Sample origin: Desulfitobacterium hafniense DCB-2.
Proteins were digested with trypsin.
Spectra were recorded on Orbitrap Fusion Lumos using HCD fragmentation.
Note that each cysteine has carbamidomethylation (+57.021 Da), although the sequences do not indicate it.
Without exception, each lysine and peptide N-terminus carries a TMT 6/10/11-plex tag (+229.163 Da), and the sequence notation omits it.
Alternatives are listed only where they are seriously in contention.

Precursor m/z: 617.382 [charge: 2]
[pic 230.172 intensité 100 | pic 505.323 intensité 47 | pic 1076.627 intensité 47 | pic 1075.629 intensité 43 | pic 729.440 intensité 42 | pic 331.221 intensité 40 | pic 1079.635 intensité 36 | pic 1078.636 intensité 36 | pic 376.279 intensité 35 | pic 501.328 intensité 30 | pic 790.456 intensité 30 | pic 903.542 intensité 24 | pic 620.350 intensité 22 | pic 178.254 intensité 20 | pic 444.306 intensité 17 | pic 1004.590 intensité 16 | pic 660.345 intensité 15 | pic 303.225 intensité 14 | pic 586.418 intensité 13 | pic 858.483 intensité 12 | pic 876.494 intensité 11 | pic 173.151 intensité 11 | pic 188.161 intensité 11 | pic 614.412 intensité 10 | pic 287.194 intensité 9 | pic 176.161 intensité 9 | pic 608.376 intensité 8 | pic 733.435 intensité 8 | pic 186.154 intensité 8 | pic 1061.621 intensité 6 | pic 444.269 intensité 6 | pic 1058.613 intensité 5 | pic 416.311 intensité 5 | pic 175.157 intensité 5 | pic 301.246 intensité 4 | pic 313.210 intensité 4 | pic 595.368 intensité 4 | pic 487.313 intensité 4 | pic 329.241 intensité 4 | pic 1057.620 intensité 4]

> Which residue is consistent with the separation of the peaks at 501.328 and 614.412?
The gap amounts to 113.084; the matching residue is leucine or isoleucine (L/I) at residue mass 113.084.

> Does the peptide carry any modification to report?
No reportable modification.

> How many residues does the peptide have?
Residue count: 7.

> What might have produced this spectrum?
TLGIDEK
Conf.: confident, 99%

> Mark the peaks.
cleaved tag (230.172); a_1 (303.225); b_1 (331.221); y_1 (376.279); a_2 (416.311); b_2 (444.306); y_2-H2O (487.313); b_3 (501.328); y_2 (505.323); a_4 (586.418); p-H2O++ (608.376); b_4 (614.412); y_3 (620.350); b_5 (729.440); y_4 (733.435); y_5 (790.456); b_6 (858.483); y_6 (903.542)

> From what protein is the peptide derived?
Transcriptional regulator, AbrB family (Dhaf_0065, B8FY29), residues 25 to 31.